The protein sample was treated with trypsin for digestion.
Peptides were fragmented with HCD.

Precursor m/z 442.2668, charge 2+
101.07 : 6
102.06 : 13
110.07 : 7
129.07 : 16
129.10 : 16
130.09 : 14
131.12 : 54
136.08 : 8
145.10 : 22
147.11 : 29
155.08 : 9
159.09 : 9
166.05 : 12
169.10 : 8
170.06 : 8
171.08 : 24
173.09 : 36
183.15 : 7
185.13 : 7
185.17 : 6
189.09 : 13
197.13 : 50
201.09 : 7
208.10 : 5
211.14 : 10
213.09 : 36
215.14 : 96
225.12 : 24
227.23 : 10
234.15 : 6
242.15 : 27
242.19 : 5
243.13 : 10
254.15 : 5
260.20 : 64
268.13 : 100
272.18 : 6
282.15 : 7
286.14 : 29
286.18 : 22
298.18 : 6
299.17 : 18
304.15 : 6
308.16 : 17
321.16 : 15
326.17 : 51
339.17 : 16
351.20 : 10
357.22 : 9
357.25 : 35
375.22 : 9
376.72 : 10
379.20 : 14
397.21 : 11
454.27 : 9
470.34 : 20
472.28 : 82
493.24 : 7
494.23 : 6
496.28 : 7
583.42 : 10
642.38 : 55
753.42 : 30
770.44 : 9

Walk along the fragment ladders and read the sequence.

The 2+ precursor at m/z 442.2668 corresponds to a neutral mass of 882.519 Da.

y series, read from the C-terminus, starting from water plus a proton (19.018):
y1 147.11: +128.09 = K
y2 260.20: +113.09 = L/I
y3 375.22: +115.02 = D
y4 472.28: +97.06 = P
y6 642.38: +170.10 = maybe A + V, or G + L/I; order not shown
y7 770.44: +128.06 = Q
MH+ - last y ion: 113.09 = L/I

b series | from N-terminus | start H+ (1.007):
b2 242.15: +241.14 = maybe L/I + Q; order not shown
b3 299.17: +57.02 = G

b 299.17 plus y 472.28 differs from the neutral mass plus two protons by 113.08 = L/I

Matched peptide: LQGLPDLK. Calculated mass: 882.517 Da. Caveat: nothing in these steps tells L from I.

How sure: confident, 99%
Peak labels: immonium Q = 101.07 | y(1)-H2O = 129.10 | y(1)-NH3 = 130.09 | y(1) = 147.11 | b(2)-NH3 = 225.12 | b(2) = 242.15 | y(2)-H2O = 242.19 | y(2) = 260.20 | b(3)-NH3 = 282.15 | b(3) = 299.17 | int(LPD) = 326.17 | y(3)-H2O = 357.22 | y(3) = 375.22 | y(7)-H2O^2 = 376.72 | y(4)-H2O = 454.27 | y(4) = 472.28 | y(6) = 642.38 | y(7)-NH3 = 753.42 | y(7) = 770.44